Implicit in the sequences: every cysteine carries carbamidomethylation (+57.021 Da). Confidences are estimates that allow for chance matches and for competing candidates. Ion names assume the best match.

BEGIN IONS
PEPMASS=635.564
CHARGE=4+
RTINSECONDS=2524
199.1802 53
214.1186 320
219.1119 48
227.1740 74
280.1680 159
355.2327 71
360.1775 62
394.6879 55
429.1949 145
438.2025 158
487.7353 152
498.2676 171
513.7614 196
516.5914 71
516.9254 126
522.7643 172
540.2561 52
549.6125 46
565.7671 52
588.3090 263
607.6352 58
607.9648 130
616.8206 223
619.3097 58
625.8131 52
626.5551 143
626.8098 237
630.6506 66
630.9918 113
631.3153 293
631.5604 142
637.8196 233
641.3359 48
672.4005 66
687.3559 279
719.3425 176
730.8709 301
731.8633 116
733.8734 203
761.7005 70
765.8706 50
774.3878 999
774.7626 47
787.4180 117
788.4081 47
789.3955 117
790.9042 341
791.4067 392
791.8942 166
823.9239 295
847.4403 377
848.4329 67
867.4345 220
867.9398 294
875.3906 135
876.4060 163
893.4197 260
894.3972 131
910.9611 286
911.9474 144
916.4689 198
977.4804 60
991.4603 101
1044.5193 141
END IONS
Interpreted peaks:
| m/z | ion |
|---|---|
| 280.1680 | y4++ |
| 360.1775 | b7++ |
| 394.6879 | b8-H2O++ |
| 438.2025 | b9-H2O++ |
| 487.7353 | b10-H2O++ |
| 516.5914 | y13+++ |
| 516.9254 | y13+++ 13C |
| 540.2561 | b11++ |
| 549.6125 | y14+++ |
| 588.3090 | b6 |
| 607.6352 | y16+++ |
| 631.3153 | p-NH3++++ |
| 631.5604 | p-NH3++++ 13C |
| 637.8196 | y10++ |
| 687.3559 | y11++ |
| 719.3425 | b7 |
| 730.8709 | y12++ |
| 765.8706 | y13-NH3++ |
| 774.3878 | y13++ |
| 789.3955 | y6 |
| 823.9239 | y14++ |
| 867.4345 | y15++ |
| 867.9398 | y15++ 13C |
| 875.3906 | b9-H2O |
| 893.4197 | b9 |
| 910.9611 | y16++ |
Top hit: RGSISSMSSVSSVLDEKDDDRIR
Confidence in the match: 0.90
Alternative assignments: none found
Mods: none
Molecular formula: C101H175N33O41S
Calculated mass: 2538.2344 Da
Backbone bonds with an ion: 10 of 22
Protein: Rabenosyn-5 (RBSN, Q9H1K0)
Species: Homo sapiens
Measured neutral mass: 2538.227 Da

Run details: The sample was prepared from Homo sapiens. The digest was prepared with trypsin. Fragmentation was done with HCD.